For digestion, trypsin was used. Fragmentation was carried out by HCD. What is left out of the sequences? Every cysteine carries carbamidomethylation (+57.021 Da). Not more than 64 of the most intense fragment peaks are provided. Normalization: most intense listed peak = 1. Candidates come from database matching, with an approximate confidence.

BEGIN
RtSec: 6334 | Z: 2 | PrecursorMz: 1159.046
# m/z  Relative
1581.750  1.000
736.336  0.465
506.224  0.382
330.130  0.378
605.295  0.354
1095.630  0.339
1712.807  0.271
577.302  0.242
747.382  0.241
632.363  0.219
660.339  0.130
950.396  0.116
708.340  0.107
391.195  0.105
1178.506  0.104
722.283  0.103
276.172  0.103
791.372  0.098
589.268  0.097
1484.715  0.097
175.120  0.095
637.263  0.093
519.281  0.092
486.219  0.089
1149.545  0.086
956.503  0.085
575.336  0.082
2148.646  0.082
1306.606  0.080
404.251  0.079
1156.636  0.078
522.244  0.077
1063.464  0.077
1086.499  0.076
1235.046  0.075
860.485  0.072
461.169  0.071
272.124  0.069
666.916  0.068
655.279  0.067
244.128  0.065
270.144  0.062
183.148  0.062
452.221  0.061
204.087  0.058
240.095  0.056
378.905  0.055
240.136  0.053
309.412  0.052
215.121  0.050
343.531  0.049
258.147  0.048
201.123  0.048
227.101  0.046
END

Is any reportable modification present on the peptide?
Modifications to report: none.

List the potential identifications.
- FKDDVMPATYCEIDLDKEK, confident, 99%

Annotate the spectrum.
int KD at 244.128; y2-H2O at 258.147; int PAT at 270.144; b2 at 276.172; int DDV at 330.130; b3 at 391.195; y3 at 404.251; int DDVM at 461.169; b4 at 506.224; y4 at 519.281; a5 at 577.302; b5 at 605.295; y5 at 632.363; a6 at 708.340; int PATYCE at 722.283; b6 at 736.336; y6 at 747.382; y13++ at 791.372; y7 at 860.485; y9 at 1149.545; y12 at 1484.715; y13 at 1581.750; y14 at 1712.807